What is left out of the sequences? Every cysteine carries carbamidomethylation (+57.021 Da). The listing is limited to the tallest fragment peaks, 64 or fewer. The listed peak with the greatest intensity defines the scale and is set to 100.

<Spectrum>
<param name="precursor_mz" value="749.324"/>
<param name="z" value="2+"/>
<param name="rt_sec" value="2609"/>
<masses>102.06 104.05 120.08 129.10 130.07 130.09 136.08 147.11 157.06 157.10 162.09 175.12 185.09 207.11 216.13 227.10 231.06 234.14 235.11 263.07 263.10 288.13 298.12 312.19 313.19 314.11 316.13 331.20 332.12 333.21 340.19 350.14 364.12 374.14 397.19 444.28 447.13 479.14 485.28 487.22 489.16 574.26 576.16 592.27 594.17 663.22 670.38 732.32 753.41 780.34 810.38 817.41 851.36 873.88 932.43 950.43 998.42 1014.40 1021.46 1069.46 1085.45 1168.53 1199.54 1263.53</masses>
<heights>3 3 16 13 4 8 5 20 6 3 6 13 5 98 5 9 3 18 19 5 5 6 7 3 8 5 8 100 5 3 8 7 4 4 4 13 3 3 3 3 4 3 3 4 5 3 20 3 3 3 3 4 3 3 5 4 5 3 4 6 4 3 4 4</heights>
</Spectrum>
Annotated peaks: 147.11 -> y1, 234.14 -> y2, 331.20 -> y3, 444.28 -> y4, 670.38 -> y6, 817.41 -> y7, 932.43 -> y8, 1263.53 -> y11, 235.11 -> b2, 350.14 -> b3, 129.10 -> y1-H2O, 130.09 -> y1-NH3, 216.13 -> y2-H2O, 313.19 -> y3-H2O, 753.41 -> y7-CH4SO, 1199.54 -> y11-CH4SO, 663.22 -> b6-H2O, 207.11 -> a2, 157.10 -> int(PS-CO), 185.09 -> int(PS), 227.10 -> int(PE), 231.06 -> int(DD), 263.07 -> int(DM[+15.9949]), 263.10 -> int(FD), 340.19 -> int(PEI), 364.12 -> int(TDM[+15.9949]), 374.14 -> int(M[+15.9949]PE), 479.14 -> int(DTDM[+15.9949]), 487.22 -> int(M[+15.9949]PEI), 489.16 -> int(DM[+15.9949]PE), 102.06 -> immonium E, 104.05 -> immonium M, 120.08 -> immonium F
Sequence: SFDDTDM[+15.9949]PEIPSK
Estimated confidence: 0.99
Next best: none found
Calculated mass: 1496.6341 Da
Bonds covered: 9 of 12

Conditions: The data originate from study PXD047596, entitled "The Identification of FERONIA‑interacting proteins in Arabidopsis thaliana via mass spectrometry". Sampled organism(s): Arabidopsis thaliana. Peptides were generated by digestion with trypsin. Fragment spectra were generated by HCD and measured on Q Exactive HF-X.